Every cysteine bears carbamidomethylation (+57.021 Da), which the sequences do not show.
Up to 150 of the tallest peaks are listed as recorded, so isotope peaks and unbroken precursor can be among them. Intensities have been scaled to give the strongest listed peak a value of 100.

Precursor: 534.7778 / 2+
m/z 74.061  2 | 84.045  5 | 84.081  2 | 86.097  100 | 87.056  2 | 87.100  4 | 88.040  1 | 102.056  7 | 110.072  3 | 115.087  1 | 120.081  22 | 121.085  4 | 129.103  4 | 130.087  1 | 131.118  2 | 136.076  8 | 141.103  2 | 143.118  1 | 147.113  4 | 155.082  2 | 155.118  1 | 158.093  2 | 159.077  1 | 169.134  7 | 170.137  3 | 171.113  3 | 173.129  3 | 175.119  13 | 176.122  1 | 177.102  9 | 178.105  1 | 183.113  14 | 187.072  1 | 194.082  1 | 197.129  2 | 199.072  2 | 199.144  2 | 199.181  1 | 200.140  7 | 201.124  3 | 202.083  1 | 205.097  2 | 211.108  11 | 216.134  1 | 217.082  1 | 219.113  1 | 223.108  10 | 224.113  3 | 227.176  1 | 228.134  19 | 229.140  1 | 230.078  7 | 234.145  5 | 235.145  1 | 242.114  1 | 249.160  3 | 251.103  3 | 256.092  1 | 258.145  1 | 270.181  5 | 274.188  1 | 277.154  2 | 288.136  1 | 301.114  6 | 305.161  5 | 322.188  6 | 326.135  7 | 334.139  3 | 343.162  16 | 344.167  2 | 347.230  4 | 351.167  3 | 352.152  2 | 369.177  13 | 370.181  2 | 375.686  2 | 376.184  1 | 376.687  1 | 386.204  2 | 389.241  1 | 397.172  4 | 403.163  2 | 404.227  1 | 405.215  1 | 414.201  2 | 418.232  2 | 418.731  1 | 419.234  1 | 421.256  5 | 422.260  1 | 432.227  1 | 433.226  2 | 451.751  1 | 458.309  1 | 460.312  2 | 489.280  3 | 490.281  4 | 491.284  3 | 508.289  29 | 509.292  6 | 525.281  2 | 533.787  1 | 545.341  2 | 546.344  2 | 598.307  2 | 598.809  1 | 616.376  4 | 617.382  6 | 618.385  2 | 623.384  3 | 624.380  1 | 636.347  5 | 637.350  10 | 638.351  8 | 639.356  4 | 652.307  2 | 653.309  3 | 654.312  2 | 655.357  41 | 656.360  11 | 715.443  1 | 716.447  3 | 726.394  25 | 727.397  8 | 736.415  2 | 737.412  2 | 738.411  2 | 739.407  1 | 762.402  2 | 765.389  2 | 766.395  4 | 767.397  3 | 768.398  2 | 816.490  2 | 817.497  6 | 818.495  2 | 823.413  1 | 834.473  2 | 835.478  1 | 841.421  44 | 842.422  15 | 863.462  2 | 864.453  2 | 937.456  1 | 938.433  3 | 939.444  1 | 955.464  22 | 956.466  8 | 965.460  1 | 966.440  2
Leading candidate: LNDAFSVFR
How sure: confident
Alternatives: nothing close
Modified residues: none
Calculated mass: 1067.5400 Da
Mass error: +1.0 ppm
Intensity explained: 64%
Cleavages seen: 8 of 8
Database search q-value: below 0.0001
Source protein: Succinate dehydrogenase iron-sulfur subunit (sdhB, A0A6L9JN43)
Location: 197-205
Organism: Photorhabdus laumondii
Precursor neutral mass: 1067.541 Da
Order not fixed by the main ion series: none
Fragment annotation: 175.12: y1 | 322.19: y2 | 421.26: y3 | 508.29: y4 | 655.36: y5 | 726.39: y6 | 841.42: y7 | 955.46: y8 | 228.13: b2 | 343.16: b3 | 414.20: b4 | 158.09: y1-17 | 305.16: y2-17 | 404.23: y3-17 | 490.28: y4-18 | 637.35: y5-18 | 823.41: y7-18 | 937.46: y8-18 | 938.43: y8-17 | 211.11: b2-17 | 326.14: b3-17 | 397.17: b4-17 | 200.14: a2 | 386.20: a4 | 159.08: int DA-28 | 187.07: int DA | 202.08: int ND-28 | 219.11: int AF | 230.08: int ND | 301.11: int NDA | 334.14: int DAF | 405.22: int AFSV | 86.10: Imm-L/I | 87.06: Imm-N | 88.04: Imm-D | 120.08: Imm-F | 87.10: Imm-L/I M+1 | 121.09: Imm-F M+1 | 176.12: y1 M+1 | 229.14: b2 M+1 | 344.17: b3 M+1 | 422.26: y3 M+1 | 509.29: y4 M+1 | 656.36: y5 M+1 | 727.40: y6 M+1 | 842.42: y7 M+1 | 939.44: y8-17 M+1 | 956.47: y8 M+1

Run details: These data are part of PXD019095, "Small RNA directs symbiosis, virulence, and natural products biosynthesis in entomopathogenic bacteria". organism=Photorhabdus laumondii. The protease here was trypsin. The instrument in this experiment was Q Exactive.